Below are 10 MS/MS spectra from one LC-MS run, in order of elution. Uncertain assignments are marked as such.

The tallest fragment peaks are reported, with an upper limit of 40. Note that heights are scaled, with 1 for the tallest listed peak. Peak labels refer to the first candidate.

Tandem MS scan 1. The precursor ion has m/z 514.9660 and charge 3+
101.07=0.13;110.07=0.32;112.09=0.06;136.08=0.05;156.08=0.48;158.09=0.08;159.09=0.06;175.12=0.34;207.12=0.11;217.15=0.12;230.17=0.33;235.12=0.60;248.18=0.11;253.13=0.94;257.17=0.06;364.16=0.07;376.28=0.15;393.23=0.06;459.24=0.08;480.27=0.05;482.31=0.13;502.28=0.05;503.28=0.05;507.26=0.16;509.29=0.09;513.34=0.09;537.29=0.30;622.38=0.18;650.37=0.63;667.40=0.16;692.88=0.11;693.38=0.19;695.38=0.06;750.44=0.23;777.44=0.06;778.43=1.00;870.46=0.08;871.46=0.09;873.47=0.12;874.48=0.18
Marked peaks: y1 +K[TMT6plex] at 376.28; y2 +H at 513.34; y2^2+ at 257.17; b2 +[TMT6plex]-C[Carbamidomethyl]L at 503.28; b5^2+ +REE at 459.24; b6-17^2+ at 507.26; p-17^3+ at 509.29; Imm-H at 110.07; Imm-R-17 at 112.09; cleaved tag at 230.17
Peptide candidates: {"[TMT6plex]-C[Carbamidomethyl]LREEIHK[TMT6plex]": 0.90}
Elemental formula: C61[13C]8H117N17[15N]2O18S
Error: +0.5 ppm
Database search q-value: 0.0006

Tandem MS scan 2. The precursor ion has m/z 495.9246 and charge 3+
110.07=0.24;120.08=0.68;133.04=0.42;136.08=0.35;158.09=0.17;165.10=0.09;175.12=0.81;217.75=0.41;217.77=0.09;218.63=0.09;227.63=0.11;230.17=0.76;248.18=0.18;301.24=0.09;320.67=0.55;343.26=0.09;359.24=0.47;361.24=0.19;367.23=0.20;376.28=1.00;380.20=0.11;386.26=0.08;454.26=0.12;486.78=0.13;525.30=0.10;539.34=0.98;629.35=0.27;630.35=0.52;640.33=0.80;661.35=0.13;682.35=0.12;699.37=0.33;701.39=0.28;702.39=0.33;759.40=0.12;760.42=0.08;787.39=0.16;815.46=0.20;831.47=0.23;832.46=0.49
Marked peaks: y1 +K[TMT6plex] at 376.28; y2 +Y at 539.34; y3 +C[Carbamidomethyl] at 699.37; b1 +[TMT6plex]-H at 367.23; b2 +S at 454.26; b2^2+ at 227.63; b3 +A at 525.30; b4 +D at 640.33; b4^2+ at 320.67; b5 +F at 787.39; y3-17 at 682.35; b2-18^2+ at 218.63; a5 at 759.40; Imm-H at 110.07; Imm-F at 120.08; Imm-C(cam) at 133.04; Imm-Y at 136.08; cleaved tag at 230.17
Peptide candidates: {"[TMT6plex]-HSADFC[Carbamidomethyl]YK[TMT6plex]": 0.99}
Elemental formula: C61[13C]8H102N14[15N]2O18S
Error: +2.1 ppm
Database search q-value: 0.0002

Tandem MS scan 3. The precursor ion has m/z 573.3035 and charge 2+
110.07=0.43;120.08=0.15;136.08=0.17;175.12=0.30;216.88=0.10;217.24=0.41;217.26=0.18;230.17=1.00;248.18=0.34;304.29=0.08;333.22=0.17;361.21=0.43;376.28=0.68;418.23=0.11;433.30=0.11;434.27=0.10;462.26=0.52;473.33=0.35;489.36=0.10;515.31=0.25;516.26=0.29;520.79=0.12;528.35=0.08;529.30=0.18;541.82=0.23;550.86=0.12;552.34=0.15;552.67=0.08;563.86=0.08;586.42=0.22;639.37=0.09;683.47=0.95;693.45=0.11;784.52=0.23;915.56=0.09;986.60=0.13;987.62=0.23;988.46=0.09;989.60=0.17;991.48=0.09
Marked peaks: y1 +R at 175.12; b3 +[TMT6plex]-YVF at 639.37; Imm-F at 120.08; Imm-Y at 136.08; cleaved tag at 230.17
Peptide candidates: {"[TMT6plex]-YVFMSNR": 0.85}
Elemental formula: C49[13C]4H81N12[15N]O13S
Error: +2.0 ppm
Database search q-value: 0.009

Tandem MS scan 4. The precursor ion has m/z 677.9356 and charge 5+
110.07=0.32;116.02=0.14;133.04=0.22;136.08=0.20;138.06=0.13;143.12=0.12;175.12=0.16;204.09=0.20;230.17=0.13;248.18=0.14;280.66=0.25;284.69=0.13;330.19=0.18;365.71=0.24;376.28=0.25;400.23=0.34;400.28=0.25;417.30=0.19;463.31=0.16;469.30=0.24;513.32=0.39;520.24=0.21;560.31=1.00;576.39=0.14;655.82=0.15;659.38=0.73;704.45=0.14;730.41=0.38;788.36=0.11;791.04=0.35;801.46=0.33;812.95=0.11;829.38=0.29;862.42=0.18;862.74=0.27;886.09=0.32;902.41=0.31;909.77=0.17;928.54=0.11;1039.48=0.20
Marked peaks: y1 +R at 175.12; y3 +PQ at 400.23; y4 +I at 513.32; y6 +C[Carbamidomethyl]D at 788.36; y7 +N at 902.41; y8 +H at 1039.48; y8^2+ at 520.24; y11^2+ +TGL at 655.82; y19^3+ at 791.04; y20^3+ +D at 829.38; y21^3+ +V at 862.42; y22^3+ +A at 886.09; y23^3+ +A at 909.77; b2 +[TMT6plex]-GI at 400.28; b3 +C[Carbamidomethyl] at 560.31; b4 +V at 659.38; b5 +A at 730.41; b6 +A at 801.46; Imm-H at 110.07; Imm-C(cam) at 133.04; Imm-Y at 136.08; cleaved tag at 230.17
Peptide candidates: {"[TMT6plex]-GIC[Carbamidomethyl]VAAVDQRPINYC[Carbamidomethyl]ETGLHNC[Carbamidomethyl]DIPQR": 0.99}
Elemental formula: C139[13C]4H230N43[15N]O45S3
Error: +2.6 ppm
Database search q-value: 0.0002

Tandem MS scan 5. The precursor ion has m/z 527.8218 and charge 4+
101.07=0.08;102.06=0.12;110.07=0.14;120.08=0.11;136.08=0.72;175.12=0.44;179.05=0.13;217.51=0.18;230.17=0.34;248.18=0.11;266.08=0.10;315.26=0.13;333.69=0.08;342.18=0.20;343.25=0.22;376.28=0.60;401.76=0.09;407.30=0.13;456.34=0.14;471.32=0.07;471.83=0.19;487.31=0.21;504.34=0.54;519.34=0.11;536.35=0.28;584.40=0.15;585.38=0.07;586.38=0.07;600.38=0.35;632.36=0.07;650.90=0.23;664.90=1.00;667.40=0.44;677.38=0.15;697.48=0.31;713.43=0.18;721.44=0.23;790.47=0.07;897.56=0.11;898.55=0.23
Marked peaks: y1 +K[TMT6plex] at 376.28; y2 +Q at 504.34; y3 +Y at 667.40; b1 +[TMT6plex]-I at 343.25; b2 +L at 456.34; b3^2+ +K[TMT6plex] at 407.30; b4^2+ +E at 471.83; b5^2+ +E at 536.35; b6^2+ +Q at 600.38; b7^2+ +E at 664.90; b8^2+ +L at 721.44; y2-17 at 487.31; a1 at 315.26; Imm-Q at 101.07; Imm-E at 102.06; Imm-Y at 136.08; cleaved tag at 230.17
Peptide candidates: {"[TMT6plex]-ILK[TMT6plex]EEQELYQK[TMT6plex]": 0.99}
Elemental formula: C88[13C]12H165N18[15N]3O27
Error: +4.0 ppm
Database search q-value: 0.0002

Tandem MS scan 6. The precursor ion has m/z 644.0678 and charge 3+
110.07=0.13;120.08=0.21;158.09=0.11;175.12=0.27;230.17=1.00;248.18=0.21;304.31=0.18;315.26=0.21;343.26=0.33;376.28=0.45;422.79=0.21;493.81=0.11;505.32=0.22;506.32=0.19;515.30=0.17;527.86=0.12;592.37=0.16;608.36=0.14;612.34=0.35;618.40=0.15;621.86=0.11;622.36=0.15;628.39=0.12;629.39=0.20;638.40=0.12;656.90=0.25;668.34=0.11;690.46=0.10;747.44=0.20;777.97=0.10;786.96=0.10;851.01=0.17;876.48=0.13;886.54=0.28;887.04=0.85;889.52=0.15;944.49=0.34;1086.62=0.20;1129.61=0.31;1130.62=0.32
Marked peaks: y1 +K[TMT6plex] at 376.28; y2 +E at 505.32; y3 +L at 618.40; y4 +E at 747.44; y5 +E at 876.48; y7 +PL at 1086.62; b4^2+ at 422.79; b6^2+ +PL at 527.86; b7^2+ +E at 592.37; b8^2+ +E at 656.90; b10^2+ +LE at 777.97; cleaved tag at 230.17
Peptide candidates: {"[TMT6plex]-GLSK[TMT6plex]PLEELEK[TMT6plex]": 0.98}
Elemental formula: C79[13C]12H155N16[15N]3O25
Error: +3.1 ppm
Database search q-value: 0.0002

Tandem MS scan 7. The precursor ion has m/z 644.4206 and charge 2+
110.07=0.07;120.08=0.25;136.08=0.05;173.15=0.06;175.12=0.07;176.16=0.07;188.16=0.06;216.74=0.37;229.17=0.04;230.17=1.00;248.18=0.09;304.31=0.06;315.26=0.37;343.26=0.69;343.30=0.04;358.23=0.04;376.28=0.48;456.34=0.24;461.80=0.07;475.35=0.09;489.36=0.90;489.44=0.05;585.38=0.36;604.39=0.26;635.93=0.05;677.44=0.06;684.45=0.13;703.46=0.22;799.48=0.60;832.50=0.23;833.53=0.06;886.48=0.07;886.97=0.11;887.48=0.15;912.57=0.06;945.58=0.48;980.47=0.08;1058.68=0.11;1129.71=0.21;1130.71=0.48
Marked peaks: y1 +K[TMT6plex] at 376.28; y2 +L at 489.36; y3 +D at 604.39; y4 +V at 703.46; y5 +E at 832.50; y6 +L at 945.58; b1 +[TMT6plex]-I at 343.26; b2 +L at 456.34; b3 +E at 585.38; b4 +V at 684.45; b5 +D at 799.48; a1 at 315.26; cleaved tag at 230.17
Peptide candidates: {"[TMT6plex]-ILEVDLK[TMT6plex]": 0.99}
Elemental formula: C54[13C]8H108N10[15N]2O16
Error: +4.0 ppm
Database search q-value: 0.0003

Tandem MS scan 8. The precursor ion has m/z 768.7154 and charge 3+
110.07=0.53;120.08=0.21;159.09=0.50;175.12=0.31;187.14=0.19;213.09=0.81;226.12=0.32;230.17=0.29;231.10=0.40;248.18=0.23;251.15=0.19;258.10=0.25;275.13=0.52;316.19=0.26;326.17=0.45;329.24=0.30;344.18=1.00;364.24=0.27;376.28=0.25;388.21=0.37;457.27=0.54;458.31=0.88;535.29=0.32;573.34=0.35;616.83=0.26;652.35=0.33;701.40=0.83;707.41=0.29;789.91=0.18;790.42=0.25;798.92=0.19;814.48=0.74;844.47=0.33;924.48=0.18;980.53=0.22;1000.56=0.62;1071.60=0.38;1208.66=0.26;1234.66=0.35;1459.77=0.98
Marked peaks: y1 +R at 175.12; b5-18 at 790.42; Imm-F at 120.08; cleaved tag at 230.17
Peptide candidates: {"[TMT6plex]-LFC[Carbamidomethyl]SADAVC[Carbamidomethyl]FDVDSTVIR": 0.60}

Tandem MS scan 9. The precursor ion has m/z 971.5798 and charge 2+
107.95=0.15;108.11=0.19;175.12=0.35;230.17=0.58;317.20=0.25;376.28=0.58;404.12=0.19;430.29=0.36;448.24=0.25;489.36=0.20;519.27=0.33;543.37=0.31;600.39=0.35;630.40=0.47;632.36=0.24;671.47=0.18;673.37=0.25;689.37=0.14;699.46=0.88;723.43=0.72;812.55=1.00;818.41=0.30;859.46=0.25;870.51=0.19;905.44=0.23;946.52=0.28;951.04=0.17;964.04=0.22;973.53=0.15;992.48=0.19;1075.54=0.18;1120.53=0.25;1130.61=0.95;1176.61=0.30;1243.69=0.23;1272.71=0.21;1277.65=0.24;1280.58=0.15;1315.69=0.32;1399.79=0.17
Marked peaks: y1 +K[TMT6plex] at 376.28; y4 +PYS at 723.43; y5 +F at 870.51; y7 +PY at 1130.61; y8 +I at 1243.69; y10 +GV at 1399.79; b1 +[TMT6plex]-S at 317.20; b2 +I at 430.29; b3 +I at 543.37; b4 +G at 600.39; b5 +V at 699.46; b6 +I at 812.55; a5 at 671.47; cleaved tag at 230.17
Peptide candidates: {"[TMT6plex]-SIIGVIPYFPYSK[TMT6plex]": 0.99}
Elemental formula: C90[13C]8H150N16[15N]2O22
Error: +3.6 ppm
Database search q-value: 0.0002

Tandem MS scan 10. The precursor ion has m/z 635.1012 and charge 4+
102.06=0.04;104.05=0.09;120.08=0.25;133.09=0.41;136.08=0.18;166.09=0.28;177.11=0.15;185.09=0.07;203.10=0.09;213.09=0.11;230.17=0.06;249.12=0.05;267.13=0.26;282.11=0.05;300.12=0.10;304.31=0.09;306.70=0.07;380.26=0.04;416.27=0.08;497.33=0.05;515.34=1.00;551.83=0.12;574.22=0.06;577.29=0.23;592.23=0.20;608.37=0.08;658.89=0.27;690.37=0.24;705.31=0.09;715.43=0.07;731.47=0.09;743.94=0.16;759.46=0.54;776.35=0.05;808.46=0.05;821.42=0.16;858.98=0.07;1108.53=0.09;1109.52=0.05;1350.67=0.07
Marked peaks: y4^2+ at 380.26; y7^2+ +VED at 551.83; y8^2+ +I at 608.37; y9^2+ +T at 658.89; y10^2+ +I at 715.43; y11^2+ +G at 743.94; y12^2+ +E at 808.46; y13^2+ +T at 858.98; b3 +[TMT6plex]-MTD at 577.29; b4 +I at 690.37; b5 +M at 821.42; b8 +TEG at 1108.53; y2-17 at 515.34; Imm-E at 102.06; Imm-M at 104.05; cleaved tag at 230.17
Peptide candidates: {"[TMT6plex]-MTDIMTEGITIVEDINK[TMT6plex]R": 0.99}
Elemental formula: C103[13C]8H191N25[15N]2O35S2
Error: +4.4 ppm
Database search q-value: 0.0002

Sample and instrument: Sample species: Rattus norvegicus. The sample: material: adenohypophysis; multiplexed conditions: negative control and GnRH (gonadorelin) treated. Proteins were proteolysed with trypsin. Acquired on Q Exactive HF with HCD.